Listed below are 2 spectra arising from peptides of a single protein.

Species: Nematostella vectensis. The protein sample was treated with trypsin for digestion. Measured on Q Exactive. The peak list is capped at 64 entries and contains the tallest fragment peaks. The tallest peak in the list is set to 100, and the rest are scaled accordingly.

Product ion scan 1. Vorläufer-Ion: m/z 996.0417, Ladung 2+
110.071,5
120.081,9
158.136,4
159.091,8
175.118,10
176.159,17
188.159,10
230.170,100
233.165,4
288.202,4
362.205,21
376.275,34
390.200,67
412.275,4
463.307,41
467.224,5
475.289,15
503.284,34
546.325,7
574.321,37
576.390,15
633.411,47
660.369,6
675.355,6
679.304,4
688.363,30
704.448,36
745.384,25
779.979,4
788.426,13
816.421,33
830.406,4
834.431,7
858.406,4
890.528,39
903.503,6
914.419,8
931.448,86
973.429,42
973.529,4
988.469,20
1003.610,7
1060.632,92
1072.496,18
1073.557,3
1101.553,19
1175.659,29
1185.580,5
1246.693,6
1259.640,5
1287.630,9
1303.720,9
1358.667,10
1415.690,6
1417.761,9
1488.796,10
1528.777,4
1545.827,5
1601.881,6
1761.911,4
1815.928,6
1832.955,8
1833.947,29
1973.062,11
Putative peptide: [TMT6plex]-C[Carbamidomethyl]LANGAN[Deamidated]GIWAGLSK[TMT6plex]
Estimated confidence: 99%
Close rivals: nothing close
Fragment assignments:
159.091: W immonium
230.170: whole tag
362.205: a1+
376.275: y1+
390.200: b1+
463.307: y2+
475.289: a2+
503.284: b2+
546.325: a3+
574.321: b3+
576.390: y3+
633.411: y4+
660.369: a4+
688.363: b4+
704.448: y5+
745.384: b5+
788.426: a6+
816.421: b6+
890.528: y6+
914.419: b7-NH3+
931.448: b7+
988.469: b8+
1003.610: y7+
1060.632: y8+
1073.557: a9+
1101.553: b9+
1175.659: y9+
1246.693: y10+
1259.640: a10+
1287.630: b10+
1303.720: y11+
1358.667: b11+
1415.690: b12+
1417.761: y12+
1488.796: y13+
1528.777: b13+
1601.881: y14+

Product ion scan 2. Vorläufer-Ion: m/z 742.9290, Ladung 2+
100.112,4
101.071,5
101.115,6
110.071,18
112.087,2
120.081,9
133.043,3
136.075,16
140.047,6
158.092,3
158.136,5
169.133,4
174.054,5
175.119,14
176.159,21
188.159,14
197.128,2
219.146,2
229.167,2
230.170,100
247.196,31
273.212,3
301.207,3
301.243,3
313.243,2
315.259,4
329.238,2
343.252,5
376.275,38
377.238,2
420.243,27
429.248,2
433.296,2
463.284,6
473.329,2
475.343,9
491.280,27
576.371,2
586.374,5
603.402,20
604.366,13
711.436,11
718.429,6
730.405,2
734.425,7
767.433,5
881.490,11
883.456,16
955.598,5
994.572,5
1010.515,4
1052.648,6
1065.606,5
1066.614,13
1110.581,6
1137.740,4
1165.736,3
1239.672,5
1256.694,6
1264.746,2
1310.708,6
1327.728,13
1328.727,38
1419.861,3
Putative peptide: [TMT6plex]-W[Trp->Kynurenin]AIYDQVK[TMT6plex]
Estimated confidence: 90%
Close rivals: nothing close
Fragment assignments:
101.071: Q immonium
136.075: Y immonium
230.170: whole tag
376.275: y1+
420.243: b1+
463.284: a2+
475.343: y2+
491.280: b2+
576.371: a3+
586.374: y3-NH3+
603.402: y3+
604.366: b3+
718.429: y4+
767.433: b4+
881.490: y5+
994.572: y6+
1010.515: b6+
1065.606: y7+

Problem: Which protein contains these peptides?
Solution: Uncharacterized protein (NEMVEDRAFT_v1g246312, A7SN52).

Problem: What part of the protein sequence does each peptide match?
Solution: WAIYDQVK (55-62), CLANGANGIWAGLSK (266-280).

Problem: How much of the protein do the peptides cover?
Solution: 23 of 599 residues covered (4%).